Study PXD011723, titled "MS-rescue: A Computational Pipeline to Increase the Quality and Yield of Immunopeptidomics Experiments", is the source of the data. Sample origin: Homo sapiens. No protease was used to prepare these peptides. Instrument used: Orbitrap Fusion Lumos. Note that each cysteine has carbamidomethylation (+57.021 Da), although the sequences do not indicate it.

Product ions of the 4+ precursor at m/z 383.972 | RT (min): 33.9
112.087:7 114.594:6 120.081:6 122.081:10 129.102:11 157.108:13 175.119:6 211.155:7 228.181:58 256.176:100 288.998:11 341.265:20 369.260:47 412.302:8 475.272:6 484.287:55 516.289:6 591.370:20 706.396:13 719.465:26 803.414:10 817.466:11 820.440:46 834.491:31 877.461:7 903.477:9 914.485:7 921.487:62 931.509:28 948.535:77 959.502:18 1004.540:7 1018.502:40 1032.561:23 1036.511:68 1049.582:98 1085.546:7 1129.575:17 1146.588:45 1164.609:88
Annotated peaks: y5 at 719.465; y6 +D at 834.491; y7 +N at 948.535; y8 +T at 1049.582; y9 +D at 1164.609; b2 +RV at 256.176; b3 +L at 369.260; b4 +D at 484.287; y1-H2O at 129.102; y6-NH3 at 817.466; y7-NH3 at 931.509; y8-NH3 at 1032.561; y8-H2O²⁺ at 516.289; y9-H2O at 1146.588; b2-NH3²⁺ at 120.081; a2 at 228.181; a3 at 341.265; imm(R-NH3) at 112.087
ID: RVLDTNDRFLRK [0.99]
Modified residues: none; Backbone bonds with an ion: 6 of 11; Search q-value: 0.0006; Neutral mass: 1531.859 Da; Order not fixed by the main ion series: R1-V2, R8-K12